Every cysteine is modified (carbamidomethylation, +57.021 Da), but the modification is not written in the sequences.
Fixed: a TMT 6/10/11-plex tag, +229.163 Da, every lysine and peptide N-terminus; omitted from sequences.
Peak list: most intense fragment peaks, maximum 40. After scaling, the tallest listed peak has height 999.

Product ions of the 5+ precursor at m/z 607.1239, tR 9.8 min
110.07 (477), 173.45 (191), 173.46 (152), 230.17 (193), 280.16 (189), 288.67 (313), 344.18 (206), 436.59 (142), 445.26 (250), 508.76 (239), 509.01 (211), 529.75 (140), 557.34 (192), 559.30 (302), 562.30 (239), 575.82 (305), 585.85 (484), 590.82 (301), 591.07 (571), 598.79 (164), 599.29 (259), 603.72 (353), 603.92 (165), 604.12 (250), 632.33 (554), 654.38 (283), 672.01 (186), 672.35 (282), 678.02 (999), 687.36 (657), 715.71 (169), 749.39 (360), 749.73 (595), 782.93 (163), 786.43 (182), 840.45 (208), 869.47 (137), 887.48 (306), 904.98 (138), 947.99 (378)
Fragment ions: y5++ (557.34) | y6++ +G (585.85) | y7++ +H (654.38) | y7+++ (436.59) | y9++ +QE (782.93) | y10++ +D (840.45) | y12++ +SQ (947.99) | y12+++ (632.33) | y13+++ +H (678.02) | y14+++ +I (715.71) | y15+++ +T (749.39) | b2+ +SQ (445.26) | b3+ +N (559.30) | b4+ +Q (687.36) | b5+ +V (786.43) | b6+ +T (887.48) | b6-H2O+ (869.47) | precursor-NH3^5 (603.72) | Imm-H (110.07) | tag ion (230.17) | precursor-NH3^5 iso1 (603.92) | precursor-NH3^5 iso2 (604.12) | y15+++ iso1 (749.73)
Best hit: SQNQVTIHSQDQEHGHKENK
Match confidence: 99%
Elemental formula: C119[13C]12H210N37[15N]3O42; Calculated monoisotopic mass: 3030.5840 Da; Explained intensity: 66%; Cleavages seen: 12 of 19; Protein: Semenogelin-2 (SEMG2, Q02383); Species: Homo sapiens

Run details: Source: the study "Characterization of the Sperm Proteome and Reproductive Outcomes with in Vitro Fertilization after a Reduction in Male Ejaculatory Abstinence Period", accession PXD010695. Derived from Homo sapiens. Proteolytic enzyme: trypsin. The instrument was Orbitrap Fusion, and the fragmentation method was HCD.